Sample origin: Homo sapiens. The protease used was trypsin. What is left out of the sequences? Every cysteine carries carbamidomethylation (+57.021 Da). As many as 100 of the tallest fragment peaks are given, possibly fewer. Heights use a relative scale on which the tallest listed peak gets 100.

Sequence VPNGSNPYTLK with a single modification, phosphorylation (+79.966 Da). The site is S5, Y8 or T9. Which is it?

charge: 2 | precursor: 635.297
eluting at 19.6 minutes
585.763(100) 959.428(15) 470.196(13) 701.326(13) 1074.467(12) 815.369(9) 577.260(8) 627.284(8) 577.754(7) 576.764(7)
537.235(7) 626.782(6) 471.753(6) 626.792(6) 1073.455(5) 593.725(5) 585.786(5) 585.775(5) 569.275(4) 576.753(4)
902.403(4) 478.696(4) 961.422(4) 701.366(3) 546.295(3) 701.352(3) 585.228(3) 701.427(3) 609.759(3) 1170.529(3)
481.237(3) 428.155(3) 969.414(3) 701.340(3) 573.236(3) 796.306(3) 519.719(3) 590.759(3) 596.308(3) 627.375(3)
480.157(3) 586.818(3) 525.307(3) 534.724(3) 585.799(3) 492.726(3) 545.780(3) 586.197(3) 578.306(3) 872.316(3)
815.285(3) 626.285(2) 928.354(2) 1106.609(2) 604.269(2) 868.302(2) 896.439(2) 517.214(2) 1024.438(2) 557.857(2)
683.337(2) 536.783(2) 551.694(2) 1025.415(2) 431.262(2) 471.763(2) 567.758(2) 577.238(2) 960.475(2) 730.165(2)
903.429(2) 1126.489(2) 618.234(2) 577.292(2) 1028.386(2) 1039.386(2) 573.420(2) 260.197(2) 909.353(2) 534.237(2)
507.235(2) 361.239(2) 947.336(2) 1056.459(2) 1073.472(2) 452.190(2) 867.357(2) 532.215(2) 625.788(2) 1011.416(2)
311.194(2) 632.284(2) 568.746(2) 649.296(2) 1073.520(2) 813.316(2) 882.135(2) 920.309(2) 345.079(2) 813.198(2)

The modification lies on Y8, hence VPNGSNPY(+79.97)TLK. The site that agrees with y(3) at 361.239 and b(8) at 909.353 is Y8 and not T9. With the modification on Y8 there is a fit to b(6) at 569.275, y(5) at 701.326 and y(6) at 815.369; with it on S5 there is not.

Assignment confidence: 99%
Peak labels:
y(2) 260.197
y(3) 361.239
y(4) 604.269
y(5) 701.326
y(6) 815.369
y(7) 902.403
y(8) 959.428
y(9) 1073.472
y(9)^2+ 537.235
y(10) 1170.529
y(10)^2+ 585.763
b(6) 569.275
b(8) 909.353
y(9)-NH3 1056.459
y(10)-H2O^2+ 576.753
y(10)-NH3^2+ 577.260
b(7)-NH3 649.296
prec-H2O^2+ 626.285
prec-NH3^2+ 626.782
internal PNGSN 470.196
prec-NH3^2+ isotope 627.284